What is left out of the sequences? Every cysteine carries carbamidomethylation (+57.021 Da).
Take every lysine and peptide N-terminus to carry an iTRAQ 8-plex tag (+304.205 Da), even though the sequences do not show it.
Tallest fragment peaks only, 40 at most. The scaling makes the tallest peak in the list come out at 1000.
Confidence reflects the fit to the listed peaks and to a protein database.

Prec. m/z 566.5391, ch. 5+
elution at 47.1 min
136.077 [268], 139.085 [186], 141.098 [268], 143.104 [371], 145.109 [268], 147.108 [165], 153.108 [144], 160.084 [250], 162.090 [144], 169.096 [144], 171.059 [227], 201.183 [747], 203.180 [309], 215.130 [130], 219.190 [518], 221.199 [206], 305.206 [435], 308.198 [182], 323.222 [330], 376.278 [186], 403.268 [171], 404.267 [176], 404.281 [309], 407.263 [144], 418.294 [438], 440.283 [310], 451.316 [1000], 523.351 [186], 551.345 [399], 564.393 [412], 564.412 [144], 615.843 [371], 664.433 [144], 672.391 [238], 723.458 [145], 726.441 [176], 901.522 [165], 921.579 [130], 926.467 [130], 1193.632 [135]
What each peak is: {"y1": 451.316, "y2": 564.393, "b2": 551.345, "b1": 404.281, "imm Y": 136.077, "a2": 523.351, "PPL internal": 308.198, "b7++": 726.441, "PKEEL internal": 901.522, "PPLV internal": 407.263, "b3": 664.433}
Top candidate: VFLPKEELYMPPLVIK [high, 90%]
Mods: only the fixed ones; Elemental formula: C115[13C]21H222N27[15N]3O31S; Precursor error: -16.3 ppm; Matched intensity: 31%; Bond coverage: 6 of 15; Protein: Myoferlin (Myof, Q69ZN7); Location: 1348-1363; Stretches of unproven order: P4-E7, L8-V14

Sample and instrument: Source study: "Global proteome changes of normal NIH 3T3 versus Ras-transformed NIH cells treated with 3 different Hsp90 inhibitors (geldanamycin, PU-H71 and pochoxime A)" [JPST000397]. The sample derives from Mus musculus. Experimental condition: material: cultured fibroblast cells; time: 24 h treatment; medium: DMEM with 10% fetal bovine serum; mixed in run: normal NIH-3T3 and Ras-transformed NIH-3T3 cells treated with vehicle (DMSO), geldanamycin, PU-H71 or pochoxime A. The protease used was trypsin. Source instrument: TripleTOF 5600.